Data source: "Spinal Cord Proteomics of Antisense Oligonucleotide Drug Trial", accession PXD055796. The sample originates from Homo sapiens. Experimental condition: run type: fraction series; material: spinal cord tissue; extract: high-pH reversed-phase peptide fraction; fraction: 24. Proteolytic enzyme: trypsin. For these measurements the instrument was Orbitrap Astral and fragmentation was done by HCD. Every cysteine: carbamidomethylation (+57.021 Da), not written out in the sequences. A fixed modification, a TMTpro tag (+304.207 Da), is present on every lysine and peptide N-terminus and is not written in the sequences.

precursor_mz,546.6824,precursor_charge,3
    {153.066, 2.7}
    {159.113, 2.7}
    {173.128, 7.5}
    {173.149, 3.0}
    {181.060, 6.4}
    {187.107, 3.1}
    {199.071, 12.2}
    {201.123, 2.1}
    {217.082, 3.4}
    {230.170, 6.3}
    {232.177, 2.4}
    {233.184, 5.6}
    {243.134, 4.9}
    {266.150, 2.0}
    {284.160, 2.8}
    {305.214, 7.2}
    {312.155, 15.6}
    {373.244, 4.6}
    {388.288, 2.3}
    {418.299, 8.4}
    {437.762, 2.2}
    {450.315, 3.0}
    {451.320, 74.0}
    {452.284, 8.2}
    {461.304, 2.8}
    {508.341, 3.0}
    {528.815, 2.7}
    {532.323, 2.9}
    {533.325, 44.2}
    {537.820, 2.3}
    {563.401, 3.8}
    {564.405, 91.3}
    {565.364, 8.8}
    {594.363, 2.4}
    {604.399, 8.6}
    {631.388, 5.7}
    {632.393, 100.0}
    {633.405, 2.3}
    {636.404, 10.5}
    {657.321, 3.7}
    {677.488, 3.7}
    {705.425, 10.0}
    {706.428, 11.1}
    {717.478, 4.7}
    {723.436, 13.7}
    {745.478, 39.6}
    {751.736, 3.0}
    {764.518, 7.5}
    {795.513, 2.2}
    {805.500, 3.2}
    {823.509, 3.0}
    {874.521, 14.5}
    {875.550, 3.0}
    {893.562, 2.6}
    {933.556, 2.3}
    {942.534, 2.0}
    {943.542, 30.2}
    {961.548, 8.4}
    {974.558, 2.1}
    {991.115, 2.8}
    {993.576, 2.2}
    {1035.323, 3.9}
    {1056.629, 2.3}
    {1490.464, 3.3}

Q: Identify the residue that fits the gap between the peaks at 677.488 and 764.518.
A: The gap equals 87.030 and corresponds to serine (S), which has a residue mass of 87.032.

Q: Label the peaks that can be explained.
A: int. SL-CO at 173.13; int. ES-H2O at 199.07; int. SL at 201.12; int. ES at 217.08; int. LE at 243.13; cleaved tag at 305.21; b1 at 418.30; y1 at 451.32; b2 at 533.33; y2 at 564.41; a3 at 604.40; b3 at 632.39; y3 at 677.49; a4 at 717.48; b4 at 745.48; y4 at 764.52; b5 at 874.52; y5-H2O at 875.55; y5 at 893.56; a6 at 933.56; b6-H2O at 943.54; b6 at 961.55; b7-H2O at 1056.63

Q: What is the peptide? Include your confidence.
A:
1) LDVLESLIK (99%)

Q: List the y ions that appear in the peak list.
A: y1, y2, y3, y4 and y5.

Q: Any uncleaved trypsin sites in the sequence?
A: Zero.

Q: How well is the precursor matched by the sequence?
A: Taking 546.6826 as the calculated m/z, the error equals -0.4 ppm.

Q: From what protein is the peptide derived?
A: Dystonin (DST, Q03001), residues 4879 to 4887.